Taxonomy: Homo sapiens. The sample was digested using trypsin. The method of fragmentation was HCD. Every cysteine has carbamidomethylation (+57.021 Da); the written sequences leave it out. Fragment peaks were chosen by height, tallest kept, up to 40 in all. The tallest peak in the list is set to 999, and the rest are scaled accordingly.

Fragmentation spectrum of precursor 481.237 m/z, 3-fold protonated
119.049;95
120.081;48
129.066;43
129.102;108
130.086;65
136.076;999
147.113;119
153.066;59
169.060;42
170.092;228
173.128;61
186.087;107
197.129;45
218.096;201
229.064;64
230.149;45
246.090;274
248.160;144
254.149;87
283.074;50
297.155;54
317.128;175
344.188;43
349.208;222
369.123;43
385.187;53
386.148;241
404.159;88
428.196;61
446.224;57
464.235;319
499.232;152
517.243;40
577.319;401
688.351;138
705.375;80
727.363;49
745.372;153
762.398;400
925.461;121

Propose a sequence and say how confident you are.
NMASLYGQLDTTK (secure)

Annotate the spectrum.
129.102 → y1-18
130.086 → y1-17
136.076 → immonium Y
147.113 → y1
186.087 → int GQ
218.096 → a2
229.064 → b2-17
230.149 → y2-18
246.090 → b2
248.160 → y2
317.128 → b3
344.188 → y6-18^2
349.208 → y3
386.148 → b4-18
404.159 → b4
446.224 → y4-18
464.235 → y4
499.232 → b5-18
517.243 → b5
577.319 → y5
688.351 → y6-17
705.375 → y6
745.372 → y7-17
762.398 → y7
925.461 → y8

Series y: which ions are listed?
y1, y2, y3, y4, y5, y6, y7 and y8.